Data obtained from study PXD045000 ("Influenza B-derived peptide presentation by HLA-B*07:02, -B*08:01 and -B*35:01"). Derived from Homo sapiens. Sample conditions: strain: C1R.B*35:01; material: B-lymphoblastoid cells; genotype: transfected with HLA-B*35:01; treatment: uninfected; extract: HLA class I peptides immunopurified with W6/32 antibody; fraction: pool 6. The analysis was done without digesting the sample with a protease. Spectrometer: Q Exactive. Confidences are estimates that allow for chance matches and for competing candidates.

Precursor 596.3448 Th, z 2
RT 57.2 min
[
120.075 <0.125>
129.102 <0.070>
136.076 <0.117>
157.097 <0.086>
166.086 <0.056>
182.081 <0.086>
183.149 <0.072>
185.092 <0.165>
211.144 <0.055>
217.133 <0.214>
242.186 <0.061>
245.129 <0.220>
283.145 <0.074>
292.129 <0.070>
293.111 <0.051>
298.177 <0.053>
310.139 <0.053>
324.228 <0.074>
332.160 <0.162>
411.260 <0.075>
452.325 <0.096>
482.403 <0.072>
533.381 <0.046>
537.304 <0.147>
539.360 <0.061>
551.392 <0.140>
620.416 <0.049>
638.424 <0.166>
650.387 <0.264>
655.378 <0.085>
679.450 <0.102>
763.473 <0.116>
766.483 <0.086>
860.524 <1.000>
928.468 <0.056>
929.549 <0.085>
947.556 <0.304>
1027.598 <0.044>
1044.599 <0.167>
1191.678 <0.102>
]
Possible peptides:
#1 FPSPILKVQY, probability 99%
Modified residues: none; Calculated monoisotopic mass: 1190.6699 Da; Precursor error: +4.3 ppm; Explained intensity: 82%; Bond coverage: 8 of 9; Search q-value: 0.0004; From protein: Retinoblastoma-binding protein 5 (RBBP5, Q15291); Location: 106-115; Species: Homo sapiens; Precursor neutral mass: 1190.675 Da; Residues whose order the peaks leave open: K7-V8
What each peak is: 860.524 (y(7)), 947.556 (y(8)), 650.387 (y(5)), 245.129 (b(2)), 217.133 (a(2)), 1044.599 (y(9)), 185.092 (int(PS)), 332.160 (b(3)), 537.304 (y(4)), 551.392 (int(PILKV)), 136.076 (imm. Y), 763.473 (y(6)), 1191.678 (prec), 679.450 (int(PILKVQ)), 452.325 (int(PILK)), 157.097 (int(PS-CO)), 182.081 (y(1)), 655.378 (b(6)), 929.549 (y(8)-H2O), 411.260 (int(SPIL)), 324.228 (int(PIL)), 183.149 (int(PI-CO)), 292.129 (y(2)-H2O), 242.186 (int(LK)), 211.144 (int(PI)), 298.177 (int(SPI)), 310.139 (y(2)), 293.111 (y(2)-NH3)